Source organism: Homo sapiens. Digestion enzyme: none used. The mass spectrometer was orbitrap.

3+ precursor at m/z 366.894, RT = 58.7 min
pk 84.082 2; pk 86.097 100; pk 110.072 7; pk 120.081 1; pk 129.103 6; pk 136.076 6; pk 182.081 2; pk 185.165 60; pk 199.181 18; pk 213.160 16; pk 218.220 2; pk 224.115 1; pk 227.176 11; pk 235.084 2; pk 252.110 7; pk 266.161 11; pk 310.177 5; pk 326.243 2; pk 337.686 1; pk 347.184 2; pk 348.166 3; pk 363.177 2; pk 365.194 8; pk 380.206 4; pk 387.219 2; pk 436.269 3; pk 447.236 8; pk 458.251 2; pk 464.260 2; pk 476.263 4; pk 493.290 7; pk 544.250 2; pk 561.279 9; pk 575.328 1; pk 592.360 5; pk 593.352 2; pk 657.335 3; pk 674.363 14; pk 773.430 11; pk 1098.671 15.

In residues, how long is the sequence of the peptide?
9 residues in total.

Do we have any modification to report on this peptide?
No, there is none to report.

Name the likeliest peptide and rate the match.
VLLVINHKY
ID confidence: very strong, 99%

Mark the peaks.
182.081 y1+ +Y | 310.177 y2+ +K | 447.236 y3+ +H | 561.279 y4+ +N | 674.363 y5+ +I | 337.686 y5++ | 773.430 y6+ +V | 387.219 y6++ | 213.160 b2+ +VL | 326.243 b3+ +L | 544.250 y4-NH3+ | 657.335 y5-NH3+ | 185.165 a2+ | 1098.671 parent+ | 199.181 LL-CO internal | 224.115 NH-CO internal | 227.176 LL internal | 252.110 NH internal | 266.161 HK internal | 365.194 INH internal | 380.206 NHK internal | 464.260 VINH internal | 493.290 INHK internal | 84.082 immonium K-NH3 | 86.097 immonium L/I | 110.072 immonium H | 136.076 immonium Y

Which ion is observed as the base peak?
m/z 86.097, ion immonium L/I, the immonium ion of leucine or isoleucine.